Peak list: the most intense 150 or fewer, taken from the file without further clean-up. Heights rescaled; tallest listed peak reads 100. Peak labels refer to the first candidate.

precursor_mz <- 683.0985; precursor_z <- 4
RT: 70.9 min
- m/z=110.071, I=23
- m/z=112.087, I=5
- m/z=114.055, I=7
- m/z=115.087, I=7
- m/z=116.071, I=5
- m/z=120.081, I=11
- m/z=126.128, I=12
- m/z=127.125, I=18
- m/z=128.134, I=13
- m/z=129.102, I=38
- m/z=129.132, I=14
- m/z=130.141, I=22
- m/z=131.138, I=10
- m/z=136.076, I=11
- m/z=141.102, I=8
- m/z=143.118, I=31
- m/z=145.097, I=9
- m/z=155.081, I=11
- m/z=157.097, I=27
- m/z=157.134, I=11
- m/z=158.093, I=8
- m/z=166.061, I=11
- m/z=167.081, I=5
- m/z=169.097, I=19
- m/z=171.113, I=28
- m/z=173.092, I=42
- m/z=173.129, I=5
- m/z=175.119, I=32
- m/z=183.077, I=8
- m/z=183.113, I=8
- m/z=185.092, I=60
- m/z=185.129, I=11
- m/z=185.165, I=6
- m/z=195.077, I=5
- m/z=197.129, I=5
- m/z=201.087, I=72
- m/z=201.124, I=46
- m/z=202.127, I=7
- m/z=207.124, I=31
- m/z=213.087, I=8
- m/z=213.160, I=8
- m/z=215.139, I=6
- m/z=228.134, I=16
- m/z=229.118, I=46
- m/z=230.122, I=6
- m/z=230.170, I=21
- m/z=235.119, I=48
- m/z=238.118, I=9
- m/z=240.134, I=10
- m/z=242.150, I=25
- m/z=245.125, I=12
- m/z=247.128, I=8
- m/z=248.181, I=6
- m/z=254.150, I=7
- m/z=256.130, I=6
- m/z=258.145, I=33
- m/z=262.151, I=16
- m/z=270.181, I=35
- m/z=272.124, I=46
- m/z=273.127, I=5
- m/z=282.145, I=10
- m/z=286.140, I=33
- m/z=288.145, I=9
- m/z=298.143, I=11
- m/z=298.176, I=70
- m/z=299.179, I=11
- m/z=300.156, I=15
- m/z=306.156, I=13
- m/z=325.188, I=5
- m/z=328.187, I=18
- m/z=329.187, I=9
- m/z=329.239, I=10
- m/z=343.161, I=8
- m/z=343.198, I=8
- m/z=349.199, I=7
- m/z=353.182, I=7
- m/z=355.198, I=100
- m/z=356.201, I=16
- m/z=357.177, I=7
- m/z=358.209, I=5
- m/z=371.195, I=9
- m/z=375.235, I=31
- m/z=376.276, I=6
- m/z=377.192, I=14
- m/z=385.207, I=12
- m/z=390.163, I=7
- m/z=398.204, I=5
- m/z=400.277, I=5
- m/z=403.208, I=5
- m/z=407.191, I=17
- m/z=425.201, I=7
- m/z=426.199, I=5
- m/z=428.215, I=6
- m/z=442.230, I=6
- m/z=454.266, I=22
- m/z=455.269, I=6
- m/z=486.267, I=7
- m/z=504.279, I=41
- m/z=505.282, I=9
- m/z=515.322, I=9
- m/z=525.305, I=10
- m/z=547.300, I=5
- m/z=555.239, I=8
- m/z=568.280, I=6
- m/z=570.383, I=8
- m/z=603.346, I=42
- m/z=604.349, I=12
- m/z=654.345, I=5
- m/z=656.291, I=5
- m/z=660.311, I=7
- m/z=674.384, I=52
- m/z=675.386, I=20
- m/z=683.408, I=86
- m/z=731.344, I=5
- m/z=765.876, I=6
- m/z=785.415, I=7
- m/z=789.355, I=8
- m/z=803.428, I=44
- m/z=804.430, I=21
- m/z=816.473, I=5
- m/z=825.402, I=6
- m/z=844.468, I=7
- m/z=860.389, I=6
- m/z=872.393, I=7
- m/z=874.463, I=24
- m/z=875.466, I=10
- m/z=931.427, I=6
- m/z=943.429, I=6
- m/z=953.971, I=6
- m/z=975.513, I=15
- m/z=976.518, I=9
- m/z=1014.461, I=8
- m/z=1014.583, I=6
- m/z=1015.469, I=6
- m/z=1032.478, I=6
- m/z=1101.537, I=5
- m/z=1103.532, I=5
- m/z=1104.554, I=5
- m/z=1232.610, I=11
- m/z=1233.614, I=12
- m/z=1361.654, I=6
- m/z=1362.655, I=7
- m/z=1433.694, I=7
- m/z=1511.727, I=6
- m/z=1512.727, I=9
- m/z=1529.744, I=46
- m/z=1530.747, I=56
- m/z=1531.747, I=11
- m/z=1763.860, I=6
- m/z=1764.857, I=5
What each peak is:
- y1, 175.119
- y2, 262.151
- y3, 375.235
- y4, 504.279
- y5, 603.346
- y6, 674.384
- y7, 803.428
- y8, 874.463
- y9, 975.513
- y10, 1104.554
- y12, 1232.610
- y13, 1361.654
- y15, 1529.744
- y17, 1763.860
- b1, 114.055
- b2, 185.092
- b3, 298.176
- b4, 355.198
- b5, 454.266
- b6, 525.305
- b7, 654.345
- y1-17, 158.093
- y2-17, 245.125
- y3-17, 358.209
- y4-18, 486.267
- y7-18, 785.415
- y15-18, 1511.727
- y15-17, 1512.727
- b2-18, 167.081
- a2, 157.097
- a3, 270.181
- internal AP-28, 141.102
- internal LG-28, 143.118
- internal TA-28, 145.097
- internal TA-18, 155.081
- internal AL-28, 157.134
- internal AP, 169.097
- internal LG, 171.113
- internal TA, 173.092
- internal LS-28, 173.129
- internal AE-18, 183.077
- internal LS-18, 183.113
- internal AL, 185.129
- internal AE, 201.087
- internal LS, 201.124
- internal PH-28, 207.124
- internal GVA, 228.134
- internal VE, 229.118
- internal PH, 235.119
- internal AAP, 240.134
- internal ALG, 242.150
- internal AEA, 272.124
- internal VAE-18, 282.145
- internal VAE, 300.156
- internal APH, 306.156
- internal GVAE, 357.177
- internal VAEA, 371.195
- internal AAPH, 377.192
- internal APHP, 403.208
- internal PAEGA, 426.199
- internal PAEGAE, 555.239
- immonium H, 110.071
- immonium R-17, 112.087
- tag reporter, 126.128
- tag reporter, 127.125
- tag reporter, 128.134
- tag reporter, 129.132
- tag reporter, 130.141
- tag reporter, 131.138
- internal LS 13C, 202.127
- internal VE 13C, 230.122
- internal AEA 13C, 273.127
- b3 13C, 299.179
- b4 13C, 356.201
- b5 13C, 455.269
- y4 13C, 505.282
- y5 13C, 604.349
- y6 13C, 675.386
- y7 13C, 804.430
- y8 13C, 875.466
- y9 13C, 976.518
- y12 13C, 1233.614
- y13 13C, 1362.655
- y15 13C, 1530.747
- y15 13C2, 1531.747
- y17 13C, 1764.857
Likeliest peptide: [Acetyl]-AALGVAEAVAAPHPAEGAETAEAVELSR
Probability correct: 0.99
Modifications: acetylation on the N-terminus; Formula: C117H189N33O42; Theoretical neutral mass: 2728.3668 Da; Mass error: -0.7 ppm; Share of listed intensity explained: 73%; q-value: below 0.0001; Protein: Dynein axonemal assembly factor 5 (DNAAF5, Q86Y56); Species: Homo sapiens; Neutral mass: 2728.365 Da; Residues the ladder does not order: A8-A11, P12-H13, P14-A15, G17-A18

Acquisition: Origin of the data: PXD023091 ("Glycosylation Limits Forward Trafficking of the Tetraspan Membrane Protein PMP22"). Organism(s): Homo sapiens. The sample: strain: HEK293; material: cell lysate; treatment: anti-myc co-immunoprecipitation (PMP22 bait); extract: anti-myc immunoprecipitate; method: TMT 6-plex, MudPIT LC-MS/MS. Digested with trypsin. The data were collected using HCD fragmentation.